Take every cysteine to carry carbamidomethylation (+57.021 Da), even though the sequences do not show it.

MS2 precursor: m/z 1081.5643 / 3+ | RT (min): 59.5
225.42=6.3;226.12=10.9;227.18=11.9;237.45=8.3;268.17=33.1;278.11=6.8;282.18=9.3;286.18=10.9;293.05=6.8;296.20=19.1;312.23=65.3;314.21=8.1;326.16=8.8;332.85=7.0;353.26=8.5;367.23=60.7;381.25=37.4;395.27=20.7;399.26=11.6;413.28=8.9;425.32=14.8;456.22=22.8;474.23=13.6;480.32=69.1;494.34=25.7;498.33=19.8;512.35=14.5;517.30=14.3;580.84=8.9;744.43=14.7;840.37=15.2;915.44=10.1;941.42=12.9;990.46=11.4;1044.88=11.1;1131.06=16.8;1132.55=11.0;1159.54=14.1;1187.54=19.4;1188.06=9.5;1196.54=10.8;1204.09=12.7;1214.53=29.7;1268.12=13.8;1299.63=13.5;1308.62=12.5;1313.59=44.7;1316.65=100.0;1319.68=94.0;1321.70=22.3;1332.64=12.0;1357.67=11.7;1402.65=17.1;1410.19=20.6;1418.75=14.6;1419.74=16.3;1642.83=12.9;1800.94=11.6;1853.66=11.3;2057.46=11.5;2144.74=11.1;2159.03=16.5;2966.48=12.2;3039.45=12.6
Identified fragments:
226.12: int. PGA
312.23: b3
425.32: b4
494.34: b5-H2O
512.35: b5
517.30: y4
744.43: y6
1204.09: y21++
1268.12: y23++
1316.65: y24++
1319.68: y11
1357.67: y25-NH3++
1418.75: y12
1419.74: y12 isotope
1642.83: y14
1800.94: y16
2159.03: y19
2966.48: b28-NH3
Assignment: VVLISVPGAFTPTCSASHVPSYVENIEQIK (probable)
Formula: C146H232N36O45S; Theoretical neutral mass: 3241.6693 Da; Bonds covered: 13 of 29; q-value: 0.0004; Protein: Thioredoxin peroxidase (FG08677.1, V6RKY8); Order not fixed by the main ion series: V1-L3, G8-A9, F10-T11, P12-C14, S15-A16, S17-H18, P20-E24, N25-I26, E27-K30

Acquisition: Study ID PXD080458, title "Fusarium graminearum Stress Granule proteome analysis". Sample organism: Fusarium graminearum. Sample details: extract: stress granule-enriched fraction. enzyme=trypsin. MS used: Q Exactive.